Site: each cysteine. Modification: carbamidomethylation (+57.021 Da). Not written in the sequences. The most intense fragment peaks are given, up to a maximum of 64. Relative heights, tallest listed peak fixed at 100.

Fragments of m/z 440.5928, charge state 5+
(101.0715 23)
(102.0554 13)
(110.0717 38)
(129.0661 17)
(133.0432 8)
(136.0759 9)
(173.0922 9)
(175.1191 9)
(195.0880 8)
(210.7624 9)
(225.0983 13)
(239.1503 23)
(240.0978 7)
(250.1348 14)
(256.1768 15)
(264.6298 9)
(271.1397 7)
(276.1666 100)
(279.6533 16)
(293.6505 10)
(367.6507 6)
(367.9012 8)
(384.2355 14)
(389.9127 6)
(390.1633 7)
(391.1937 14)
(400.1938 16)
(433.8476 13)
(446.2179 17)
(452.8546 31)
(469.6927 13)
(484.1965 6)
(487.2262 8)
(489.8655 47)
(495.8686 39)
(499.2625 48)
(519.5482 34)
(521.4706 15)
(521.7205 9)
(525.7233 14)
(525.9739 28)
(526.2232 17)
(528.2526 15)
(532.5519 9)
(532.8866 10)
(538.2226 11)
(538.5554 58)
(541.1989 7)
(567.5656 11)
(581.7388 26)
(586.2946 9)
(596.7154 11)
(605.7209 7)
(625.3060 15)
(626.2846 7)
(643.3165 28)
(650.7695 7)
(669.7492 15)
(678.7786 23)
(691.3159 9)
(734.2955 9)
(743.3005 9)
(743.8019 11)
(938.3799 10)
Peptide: VRQDSGAEGHSHSCYHDTR
ID confidence: high, 99%
Next best: nothing close
Theoretical neutral mass: 2197.9308 Da | Precursor error: -1.4 ppm | Intensity explained: 73% | Backbone bonds with an ion: 16 of 18 | Source protein: E3 ubiquitin-protein ligase TRIM35 (TRIM35, Q9UPQ4) | Measured neutral mass: 2197.928 Da
Labelled peaks:
(101.0715 23) immonium Q
(102.0554 13) immonium E
(110.0717 38) immonium H
(129.0661 17) int. GA
(133.0432 8) immonium C(cam)
(136.0759 9) immonium Y
(173.0922 9) unassigned
(175.1191 9) y1
(195.0880 8) int. GH
(210.7624 9) unassigned
(225.0983 13) int. HS
(239.1503 23) b2-NH3
(240.0978 7) unassigned
(250.1348 14) b4++
(256.1768 15) b2
(264.6298 9) y4++
(271.1397 7) unassigned
(276.1666 100) y2
(279.6533 16) unassigned
(293.6505 10) b5++
(367.6507 6) unassigned
(367.9012 8) unassigned
(384.2355 14) b3
(389.9127 6) unassigned
(390.1633 7) unassigned
(391.1937 14) y3
(400.1938 16) int. RQD
(433.8476 13) y10+++
(446.2179 17) unassigned
(452.8546 31) y11+++
(469.6927 13) y7++
(484.1965 6) unassigned
(487.2262 8) int. RQDS
(489.8655 47) unassigned
(495.8686 39) y12+++
(499.2625 48) b4
(519.5482 34) y13+++
(521.4706 15) unassigned
(521.7205 9) unassigned
(525.7233 14) unassigned
(525.9739 28) unassigned
(526.2232 17) unassigned
(528.2526 15) y4
(532.5519 9) unassigned
(532.8866 10) unassigned
(538.2226 11) y8++
(538.5554 58) y14+++
(541.1989 7) unassigned
(567.5656 11) y15+++
(581.7388 26) y9++
(586.2946 9) b5
(596.7154 11) unassigned
(605.7209 7) unassigned
(625.3060 15) b6-H2O
(626.2846 7) b6-NH3
(643.3165 28) b6
(650.7695 7) unassigned
(669.7492 15) unassigned
(678.7786 23) y11++
(691.3159 9) y5
(734.2955 9) y12-H2O++
(743.3005 9) y12++
(743.8019 11) y12++ isotope
(938.3799 10) y7

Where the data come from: The specimen is from Homo sapiens. Sample details: strain: U2OS; material: cells; method: Q Exactive HF; fraction: F1. enzyme=trypsin. Fragmented by HCD.